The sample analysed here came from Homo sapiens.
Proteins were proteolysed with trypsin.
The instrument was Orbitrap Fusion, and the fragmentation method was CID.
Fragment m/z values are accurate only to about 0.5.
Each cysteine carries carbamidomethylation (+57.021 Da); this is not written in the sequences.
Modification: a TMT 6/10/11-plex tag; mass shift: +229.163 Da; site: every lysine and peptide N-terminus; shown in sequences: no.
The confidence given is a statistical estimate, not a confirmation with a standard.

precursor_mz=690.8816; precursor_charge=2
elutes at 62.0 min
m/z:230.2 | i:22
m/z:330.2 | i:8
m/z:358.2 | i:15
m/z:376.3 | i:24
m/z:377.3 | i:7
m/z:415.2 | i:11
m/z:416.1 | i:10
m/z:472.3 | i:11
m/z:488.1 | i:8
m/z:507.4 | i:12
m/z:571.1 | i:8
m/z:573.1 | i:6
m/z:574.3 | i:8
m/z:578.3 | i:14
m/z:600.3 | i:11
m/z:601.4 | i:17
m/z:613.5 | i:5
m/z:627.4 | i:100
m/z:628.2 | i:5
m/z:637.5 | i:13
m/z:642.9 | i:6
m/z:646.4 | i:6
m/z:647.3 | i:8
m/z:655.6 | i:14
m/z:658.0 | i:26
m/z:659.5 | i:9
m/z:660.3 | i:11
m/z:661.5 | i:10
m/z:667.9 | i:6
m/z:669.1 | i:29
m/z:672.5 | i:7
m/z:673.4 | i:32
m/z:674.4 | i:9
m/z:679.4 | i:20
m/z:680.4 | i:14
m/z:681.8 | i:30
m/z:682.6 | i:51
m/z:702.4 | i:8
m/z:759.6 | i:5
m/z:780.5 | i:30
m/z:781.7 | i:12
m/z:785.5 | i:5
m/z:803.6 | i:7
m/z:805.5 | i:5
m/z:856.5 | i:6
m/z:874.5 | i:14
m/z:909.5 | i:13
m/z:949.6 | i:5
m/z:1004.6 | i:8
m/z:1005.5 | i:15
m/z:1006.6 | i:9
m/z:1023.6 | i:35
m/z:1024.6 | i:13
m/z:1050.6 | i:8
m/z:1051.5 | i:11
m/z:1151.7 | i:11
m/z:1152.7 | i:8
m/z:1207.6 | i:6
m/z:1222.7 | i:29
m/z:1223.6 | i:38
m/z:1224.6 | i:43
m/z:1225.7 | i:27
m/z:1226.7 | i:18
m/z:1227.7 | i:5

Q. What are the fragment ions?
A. 376.3 y1+ +K, 507.4 y2+ +M, 578.3 y3+ +A, 679.4 y4+ +T, 780.5 y5+ +T, 909.5 y6+ +E, 1023.6 y7+ +N, 358.2 b1+ +Q, 472.3 b2+ +N, 601.4 b3+ +E, 702.4 b4+ +T, 803.6 b5+ +T, 874.5 b6+ +A, 1005.5 b7+ +M, 785.5 b5-H2O+, 856.5 b6-H2O+, 330.2 a1+, 681.8 precursor-H2O++, 377.3 y1+ 13C, 781.7 y5+ 13C, 1024.6 y7+ 13C

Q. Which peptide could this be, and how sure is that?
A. QNETTAMK
Reliability: 0.99
Could also be: none found

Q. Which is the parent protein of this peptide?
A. Calcium-binding and coiled-coil domain-containing protein 2 (CALCOCO2, Q13137), residues 291 to 298.

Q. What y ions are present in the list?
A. y1, y2, y3, y4, y5, y6 and y7.

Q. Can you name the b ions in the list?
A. b1, b2, b3, b4, b5, b6 and b7.

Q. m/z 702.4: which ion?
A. mz=702.4; ion=b4+; description=the first 4 residues (QNET), charge 1+